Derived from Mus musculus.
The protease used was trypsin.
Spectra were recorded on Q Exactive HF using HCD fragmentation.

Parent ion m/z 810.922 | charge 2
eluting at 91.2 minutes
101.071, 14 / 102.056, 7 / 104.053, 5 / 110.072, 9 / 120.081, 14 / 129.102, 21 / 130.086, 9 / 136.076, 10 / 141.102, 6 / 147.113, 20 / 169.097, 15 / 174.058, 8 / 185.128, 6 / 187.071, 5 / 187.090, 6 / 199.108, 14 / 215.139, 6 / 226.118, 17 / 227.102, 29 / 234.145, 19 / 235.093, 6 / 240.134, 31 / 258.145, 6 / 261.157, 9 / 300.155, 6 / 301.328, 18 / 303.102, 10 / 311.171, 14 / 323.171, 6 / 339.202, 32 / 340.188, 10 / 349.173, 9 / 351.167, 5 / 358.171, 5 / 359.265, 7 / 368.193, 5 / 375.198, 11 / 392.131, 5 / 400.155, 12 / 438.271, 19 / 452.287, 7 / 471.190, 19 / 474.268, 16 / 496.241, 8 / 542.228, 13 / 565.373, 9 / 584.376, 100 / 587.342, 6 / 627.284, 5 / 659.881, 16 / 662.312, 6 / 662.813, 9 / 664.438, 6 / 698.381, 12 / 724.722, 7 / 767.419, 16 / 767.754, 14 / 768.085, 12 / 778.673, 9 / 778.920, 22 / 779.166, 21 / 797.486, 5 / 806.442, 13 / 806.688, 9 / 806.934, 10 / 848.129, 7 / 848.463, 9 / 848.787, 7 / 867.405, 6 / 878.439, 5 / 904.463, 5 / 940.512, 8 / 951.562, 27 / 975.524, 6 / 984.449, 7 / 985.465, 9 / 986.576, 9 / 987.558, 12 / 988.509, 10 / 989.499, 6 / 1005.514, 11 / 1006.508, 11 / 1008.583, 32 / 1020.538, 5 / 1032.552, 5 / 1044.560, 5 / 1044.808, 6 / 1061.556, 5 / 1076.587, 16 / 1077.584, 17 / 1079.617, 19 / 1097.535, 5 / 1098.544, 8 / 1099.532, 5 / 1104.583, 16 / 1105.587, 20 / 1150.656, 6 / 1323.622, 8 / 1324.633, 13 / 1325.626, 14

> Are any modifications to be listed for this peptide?
Yes, report acetylation on the N-terminus.

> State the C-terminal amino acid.
Lysine (K).

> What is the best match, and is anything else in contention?
1) (ac)-MEPAAAGPGPLIVNNK [very strong, 99%]

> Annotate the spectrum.
* 147.11 = y1 +K
* 261.16 = y2 +N
* 375.20 = y3 +N
* 474.27 = y4 +V
* 587.34 = y5 +I
* 797.49 = y7 +PL
* 951.56 = y9 +PG
* 1008.58 = y10 +G
* 1079.62 = y11 +A
* 1150.66 = y12 +A
* 659.88 = y14 2+ +PA
* 174.06 = b1 +(ac)-M
* 303.10 = b2 +E
* 400.16 = b3 +P
* 471.19 = b4 +A
* 542.23 = b5 +A
* 129.10 = y1-H2O
* 130.09 = y1-NH3
* 358.17 = y3-NH3
* 226.12 = AGP internal
* 240.13 = PAA internal
* 311.17 = PAAA internal
* 368.19 = PAAAG internal
* 102.06 = imm. E
* 104.05 = imm. M
Further peaks fit a co-eluting peptide: GSQQYRALTVPELTQQMFDSK [z=3] - y2 234.15, y3 349.17, y4 496.24, y5 627.28, b8 904.46, y8 984.45, b9 1005.51, y9 1097.54, b10 1104.58, y11 1323.62